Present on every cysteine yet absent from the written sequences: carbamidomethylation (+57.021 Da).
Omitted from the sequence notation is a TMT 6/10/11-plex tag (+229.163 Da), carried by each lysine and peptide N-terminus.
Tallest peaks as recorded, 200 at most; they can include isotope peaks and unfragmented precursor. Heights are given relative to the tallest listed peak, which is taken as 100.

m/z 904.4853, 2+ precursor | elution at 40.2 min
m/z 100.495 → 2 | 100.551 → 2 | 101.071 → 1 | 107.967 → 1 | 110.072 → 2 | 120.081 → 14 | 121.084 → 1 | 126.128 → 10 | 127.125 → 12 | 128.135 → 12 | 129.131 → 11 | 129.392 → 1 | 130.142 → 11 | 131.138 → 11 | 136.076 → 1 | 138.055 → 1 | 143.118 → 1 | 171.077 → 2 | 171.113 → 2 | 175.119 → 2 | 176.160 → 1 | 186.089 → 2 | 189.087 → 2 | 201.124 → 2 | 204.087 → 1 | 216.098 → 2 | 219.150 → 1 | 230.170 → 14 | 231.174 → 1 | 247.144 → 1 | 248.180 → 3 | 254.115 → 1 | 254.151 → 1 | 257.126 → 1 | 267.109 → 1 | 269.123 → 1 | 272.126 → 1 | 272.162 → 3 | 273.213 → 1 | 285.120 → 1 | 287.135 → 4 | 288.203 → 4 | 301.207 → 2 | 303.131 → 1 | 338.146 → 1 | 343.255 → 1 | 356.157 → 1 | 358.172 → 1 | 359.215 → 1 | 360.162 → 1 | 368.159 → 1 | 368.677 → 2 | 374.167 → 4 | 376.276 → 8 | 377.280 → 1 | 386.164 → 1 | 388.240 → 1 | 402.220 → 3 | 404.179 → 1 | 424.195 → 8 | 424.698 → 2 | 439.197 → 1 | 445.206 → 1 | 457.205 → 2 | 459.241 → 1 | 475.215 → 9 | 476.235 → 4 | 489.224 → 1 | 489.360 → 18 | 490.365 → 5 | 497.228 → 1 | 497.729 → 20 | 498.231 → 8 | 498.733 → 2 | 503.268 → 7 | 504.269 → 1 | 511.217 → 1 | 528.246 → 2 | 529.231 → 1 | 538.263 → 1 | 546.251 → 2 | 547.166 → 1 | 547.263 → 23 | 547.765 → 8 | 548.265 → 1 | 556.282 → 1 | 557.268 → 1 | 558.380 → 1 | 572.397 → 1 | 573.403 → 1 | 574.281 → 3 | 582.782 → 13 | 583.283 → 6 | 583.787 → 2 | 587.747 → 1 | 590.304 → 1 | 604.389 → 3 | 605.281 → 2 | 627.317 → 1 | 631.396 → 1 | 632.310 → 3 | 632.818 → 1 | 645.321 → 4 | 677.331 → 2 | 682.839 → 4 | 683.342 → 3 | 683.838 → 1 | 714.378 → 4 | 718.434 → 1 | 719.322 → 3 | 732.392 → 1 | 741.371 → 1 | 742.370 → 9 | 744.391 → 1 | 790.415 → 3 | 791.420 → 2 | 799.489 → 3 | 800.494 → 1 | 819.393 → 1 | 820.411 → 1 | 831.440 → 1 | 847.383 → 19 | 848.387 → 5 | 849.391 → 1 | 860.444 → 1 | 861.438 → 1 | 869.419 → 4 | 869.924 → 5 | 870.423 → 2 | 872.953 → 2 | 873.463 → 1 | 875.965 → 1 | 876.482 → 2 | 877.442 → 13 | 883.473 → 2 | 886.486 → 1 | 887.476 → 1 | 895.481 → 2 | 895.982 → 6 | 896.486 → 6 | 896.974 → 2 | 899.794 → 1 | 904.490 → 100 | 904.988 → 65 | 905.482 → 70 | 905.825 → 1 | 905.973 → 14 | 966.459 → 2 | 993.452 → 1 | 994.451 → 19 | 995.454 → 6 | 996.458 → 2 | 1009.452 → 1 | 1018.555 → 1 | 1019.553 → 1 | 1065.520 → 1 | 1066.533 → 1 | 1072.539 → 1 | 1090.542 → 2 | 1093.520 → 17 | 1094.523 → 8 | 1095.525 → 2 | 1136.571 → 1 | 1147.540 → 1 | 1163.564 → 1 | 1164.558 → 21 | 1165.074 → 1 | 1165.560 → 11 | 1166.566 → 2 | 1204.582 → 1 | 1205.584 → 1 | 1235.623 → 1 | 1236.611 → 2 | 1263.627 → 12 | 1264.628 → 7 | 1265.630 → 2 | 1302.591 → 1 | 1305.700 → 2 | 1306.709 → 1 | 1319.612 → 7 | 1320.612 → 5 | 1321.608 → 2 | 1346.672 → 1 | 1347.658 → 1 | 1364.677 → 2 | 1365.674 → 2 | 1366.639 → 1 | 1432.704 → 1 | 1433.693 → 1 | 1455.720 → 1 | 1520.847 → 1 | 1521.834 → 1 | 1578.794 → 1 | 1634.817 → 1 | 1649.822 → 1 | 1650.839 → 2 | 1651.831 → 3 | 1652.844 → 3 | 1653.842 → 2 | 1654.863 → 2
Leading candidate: ASDSSINWNN[Deamidated]LK 0.99
PTMs: deamidation on N10
Formula: C73[13C]8H128N18[15N]2O26
Precursor mass error: +2.4 ppm
Intensity explained: 38%
Observed mass: 1806.956 Da
Assignments:
126.13 → tag reporter
127.13 → tag reporter
128.14 → tag reporter
129.13 → tag reporter
130.14 → tag reporter
131.14 → tag reporter
230.17 → cleaved tag
231.17 → cleaved tag isotope
273.21 → a1
301.21 → b1
376.28 → y1
377.28 → y1 isotope
388.24 → b2
489.36 → y2
490.37 → y2 isotope
503.27 → b3
504.27 → b3 isotope
590.30 → b4
604.39 → y3
677.33 → b5
718.43 → y4
790.42 → b6
791.42 → b6 isotope
887.48 → y5-NH3
895.48 → precursor-H2O++
895.98 → precursor-NH3++
896.49 → precursor-NH3++ isotope
904.49 → precursor++
904.99 → precursor++ isotope
1018.56 → y6
1019.55 → y6 isotope
1072.54 → b8-H2O
1090.54 → b8
1204.58 → b9
1205.58 → b9 isotope
1302.59 → b10-NH3
1305.70 → y9
1306.71 → y9 isotope
1319.61 → b10
1320.61 → b10 isotope
1321.61 → b10 2nd isotope
1432.70 → b11

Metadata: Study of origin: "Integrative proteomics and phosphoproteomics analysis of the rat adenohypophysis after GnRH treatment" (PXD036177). Sample: Rattus norvegicus. The sample: material: adenohypophysis; multiplexed conditions: negative control and GnRH (gonadorelin) treated. Proteolysis: trypsin. The mass spectrometer used was Q Exactive HF, with HCD as the fragmentation method.